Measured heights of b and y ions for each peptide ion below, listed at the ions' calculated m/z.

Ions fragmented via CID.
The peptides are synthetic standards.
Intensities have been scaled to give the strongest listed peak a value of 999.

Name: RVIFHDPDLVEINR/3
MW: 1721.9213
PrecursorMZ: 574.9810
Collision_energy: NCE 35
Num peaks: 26
289.16 30 y2
327.20 100 b5^2+
369.26 40 b3
384.71 999 b6^2+
402.25 100 y3
433.24 30 b7^2+
478.26 500 y8^2+
490.75 340 b8^2+
516.33 220 b4
531.29 310 y4
535.78 60 y9^2+
547.29 210 b9^2+
596.83 120 b10^2+
604.31 20 y10^2+
630.36 300 y5
653.39 130 b5
661.35 100 b11^2+
677.84 10 y11^2+
717.89 20 b12^2+
743.44 220 y6
768.42 480 b6
774.91 20 b13^2+
783.92 10 y13^2+
858.47 60 y7
955.52 490 y8
1070.55 40 y9

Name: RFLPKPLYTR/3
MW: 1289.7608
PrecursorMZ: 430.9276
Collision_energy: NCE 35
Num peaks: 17
175.12 60 y1
257.66 20 b4^2+
276.17 30 y2
304.18 40 b2
321.71 60 b5^2+
325.19 999 y5^2+
370.23 110 b6^2+
389.23 60 y6^2+
417.26 549 b3
439.23 280 y3
494.30 20 y8^2+
508.31 10 b8^2+
514.31 40 b4
552.31 150 y4
567.84 10 y9^2+
642.41 490 b5
649.37 490 y5

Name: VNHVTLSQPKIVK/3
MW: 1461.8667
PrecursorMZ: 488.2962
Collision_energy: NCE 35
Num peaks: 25
147.11 36 y1
214.12 71 b2
244.18 36 y4^2+
246.18 36 y2
292.71 107 y5^2+
332.69 107 b6^2+
351.18 143 b3
359.27 107 y3
376.21 71 b7^2+
400.26 71 y7^2+
440.24 71 b8^2+
450.25 250 b4
456.80 214 y8^2+
507.32 250 y9^2+
551.29 36 b5
552.81 71 b10^2+
556.86 285 y10^2+
584.41 321 y5
609.35 143 b11^2+
625.39 999 y11^2+
658.89 428 b12^2+
664.38 36 b6
682.41 107 y12^2+
799.50 36 y7
879.47 36 b8